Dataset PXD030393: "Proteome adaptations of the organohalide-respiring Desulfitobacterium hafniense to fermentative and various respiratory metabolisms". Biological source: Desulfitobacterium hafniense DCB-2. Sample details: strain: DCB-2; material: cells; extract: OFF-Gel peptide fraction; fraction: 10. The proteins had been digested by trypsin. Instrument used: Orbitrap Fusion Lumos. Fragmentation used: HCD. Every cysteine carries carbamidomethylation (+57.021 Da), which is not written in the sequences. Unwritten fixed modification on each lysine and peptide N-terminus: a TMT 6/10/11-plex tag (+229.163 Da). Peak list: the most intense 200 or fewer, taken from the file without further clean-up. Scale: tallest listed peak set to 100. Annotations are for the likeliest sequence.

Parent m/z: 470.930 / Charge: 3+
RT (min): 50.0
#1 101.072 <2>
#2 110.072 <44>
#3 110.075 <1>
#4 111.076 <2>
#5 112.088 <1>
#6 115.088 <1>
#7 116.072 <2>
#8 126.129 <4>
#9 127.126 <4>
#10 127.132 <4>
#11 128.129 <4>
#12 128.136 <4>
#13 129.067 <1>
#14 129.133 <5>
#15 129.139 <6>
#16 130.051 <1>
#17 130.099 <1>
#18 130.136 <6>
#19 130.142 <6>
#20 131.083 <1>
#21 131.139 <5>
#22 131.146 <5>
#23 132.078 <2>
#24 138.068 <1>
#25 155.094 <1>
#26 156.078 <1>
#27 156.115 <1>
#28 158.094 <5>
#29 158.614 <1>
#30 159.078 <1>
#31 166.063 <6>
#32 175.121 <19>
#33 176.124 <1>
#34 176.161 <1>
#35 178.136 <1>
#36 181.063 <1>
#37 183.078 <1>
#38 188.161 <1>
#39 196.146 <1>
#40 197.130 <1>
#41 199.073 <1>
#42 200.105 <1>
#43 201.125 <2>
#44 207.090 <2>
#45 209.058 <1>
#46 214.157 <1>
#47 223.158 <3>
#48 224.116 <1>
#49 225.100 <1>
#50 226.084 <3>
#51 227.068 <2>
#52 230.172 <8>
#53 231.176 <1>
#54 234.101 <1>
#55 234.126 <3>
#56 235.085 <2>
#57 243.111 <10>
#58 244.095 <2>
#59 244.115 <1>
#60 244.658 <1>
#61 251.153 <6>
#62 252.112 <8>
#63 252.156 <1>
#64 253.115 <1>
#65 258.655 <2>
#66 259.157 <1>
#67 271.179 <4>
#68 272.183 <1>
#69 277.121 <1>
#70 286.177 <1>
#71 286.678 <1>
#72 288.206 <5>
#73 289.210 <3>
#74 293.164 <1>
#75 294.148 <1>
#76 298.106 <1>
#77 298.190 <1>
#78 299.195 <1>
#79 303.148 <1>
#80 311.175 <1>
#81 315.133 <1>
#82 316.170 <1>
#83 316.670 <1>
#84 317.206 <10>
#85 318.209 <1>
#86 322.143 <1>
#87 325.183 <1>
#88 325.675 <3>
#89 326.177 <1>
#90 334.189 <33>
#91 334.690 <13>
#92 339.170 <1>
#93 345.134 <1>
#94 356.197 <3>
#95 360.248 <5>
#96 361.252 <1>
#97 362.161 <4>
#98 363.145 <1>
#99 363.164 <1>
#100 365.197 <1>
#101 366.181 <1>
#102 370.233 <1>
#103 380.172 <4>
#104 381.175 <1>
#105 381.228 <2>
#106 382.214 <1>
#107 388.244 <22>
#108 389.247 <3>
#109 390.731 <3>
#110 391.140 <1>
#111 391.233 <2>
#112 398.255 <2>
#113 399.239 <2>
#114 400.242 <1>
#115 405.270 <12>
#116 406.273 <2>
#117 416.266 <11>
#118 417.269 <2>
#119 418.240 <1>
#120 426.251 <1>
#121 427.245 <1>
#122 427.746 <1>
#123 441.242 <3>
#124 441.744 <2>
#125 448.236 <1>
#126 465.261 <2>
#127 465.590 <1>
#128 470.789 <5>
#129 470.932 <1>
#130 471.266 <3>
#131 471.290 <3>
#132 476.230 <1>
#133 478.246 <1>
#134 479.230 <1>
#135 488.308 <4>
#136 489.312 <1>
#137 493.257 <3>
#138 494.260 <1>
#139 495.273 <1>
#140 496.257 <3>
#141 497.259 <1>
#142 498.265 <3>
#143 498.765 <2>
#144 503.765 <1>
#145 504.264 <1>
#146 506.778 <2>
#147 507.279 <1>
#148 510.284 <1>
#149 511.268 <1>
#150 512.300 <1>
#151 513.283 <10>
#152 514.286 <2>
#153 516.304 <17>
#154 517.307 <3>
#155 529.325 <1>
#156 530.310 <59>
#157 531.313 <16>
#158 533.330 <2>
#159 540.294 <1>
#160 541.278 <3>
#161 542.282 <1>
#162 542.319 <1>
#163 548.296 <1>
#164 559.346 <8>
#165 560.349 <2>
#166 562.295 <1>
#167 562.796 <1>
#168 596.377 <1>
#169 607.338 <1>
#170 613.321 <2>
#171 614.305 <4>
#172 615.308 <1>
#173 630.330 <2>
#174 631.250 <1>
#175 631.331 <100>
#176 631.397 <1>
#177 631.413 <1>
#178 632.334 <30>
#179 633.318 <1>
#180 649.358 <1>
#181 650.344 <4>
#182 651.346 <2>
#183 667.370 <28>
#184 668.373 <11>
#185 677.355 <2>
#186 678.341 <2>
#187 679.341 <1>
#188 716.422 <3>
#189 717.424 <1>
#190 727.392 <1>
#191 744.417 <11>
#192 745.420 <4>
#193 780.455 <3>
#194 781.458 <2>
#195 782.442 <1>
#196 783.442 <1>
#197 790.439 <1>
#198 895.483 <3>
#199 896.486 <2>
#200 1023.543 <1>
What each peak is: {"175.121": "y1", "288.206": "y2", "416.266": "y3", "530.310": "y4", "667.370": "y5", "334.189": "y5++", "780.455": "y6", "390.731": "y6++", "895.483": "y7", "1023.543": "y8", "317.206": "b1", "388.244": "b2", "516.304": "b3", "631.331": "b4", "744.417": "b5", "441.242": "b6++", "498.265": "b7++", "562.295": "b8++", "158.094": "y1-NH3", "271.179": "y2-NH3", "398.255": "y3-H2O", "399.239": "y3-NH3", "512.300": "y4-H2O", "513.283": "y4-NH3", "650.344": "y5-NH3", "325.675": "y5-NH3++", "382.214": "y6-NH3++", "503.765": "y8-NH3++", "370.233": "b2-H2O", "613.321": "b4-H2O", "614.305": "b4-NH3", "727.392": "b5-NH3", "360.248": "a2", "488.308": "a3", "716.422": "a5", "465.261": "parent-NH3+++", "470.932": "parent+++", "200.105": "int(AQ)", "223.158": "int(IH-CO)", "224.116": "int(HN-CO)", "243.111": "int(NQ)", "244.095": "int(QD)", "251.153": "int(IH)", "252.112": "int(HN)", "315.133": "int(AQD)", "356.197": "int(NQI)", "365.197": "int(IHN)", "366.181": "int(DIH)", "380.172": "int(HNQ)", "493.257": "int(IHNQ)", "101.072": "imm Q", "110.072": "imm H", "112.088": "imm R-NH3", "230.172": "intact tag", "126.129": "reporter", "127.126": "reporter", "127.132": "reporter", "128.129": "reporter", "128.136": "reporter", "129.133": "reporter", "129.139": "reporter", "130.136": "reporter", "130.142": "reporter", "131.139": "reporter", "131.146": "reporter", "111.076": "imm H 13C", "176.124": "y1 13C", "231.176": "intact tag 13C", "244.115": "int(NQ) 13C", "252.156": "int(IH) 13C", "253.115": "int(HN) 13C", "272.183": "y2-NH3 13C", "318.209": "b1 13C", "326.177": "y5-NH3++ 13C", "334.690": "y5++ 13C", "361.252": "a2 13C", "381.175": "int(HNQ) 13C", "389.247": "b2 13C", "391.233": "y6++ 13C", "400.242": "y3-NH3 13C", "417.269": "y3 13C", "441.744": "b6++ 13C", "489.312": "a3 13C", "494.260": "int(IHNQ) 13C", "498.765": "b7++ 13C", "504.264": "y8-NH3++ 13C", "514.286": "y4-NH3 13C", "517.307": "b3 13C", "531.313": "y4 13C", "562.796": "b8++ 13C", "615.308": "b4-NH3 13C", "632.334": "b4 13C", "651.346": "y5-NH3 13C", "668.373": "y5 13C", "717.424": "a5 13C", "745.420": "b5 13C", "781.458": "y6 13C", "896.486": "y7 13C"}
Peptide: SAQDIHNQIR
ID confidence: firm
Modified residues: only the fixed ones | Molecular formula: C56[13C]4H100N19[15N]O19 | Share of listed intensity explained: 82% | Bonds covered: 9 of 9 | Source protein: Methionyl-tRNA formyltransferase (fmt, B8FS80) | Protein positions: 215-224 | Species: Desulfitobacterium hafniense | Residues whose order the peaks leave open: none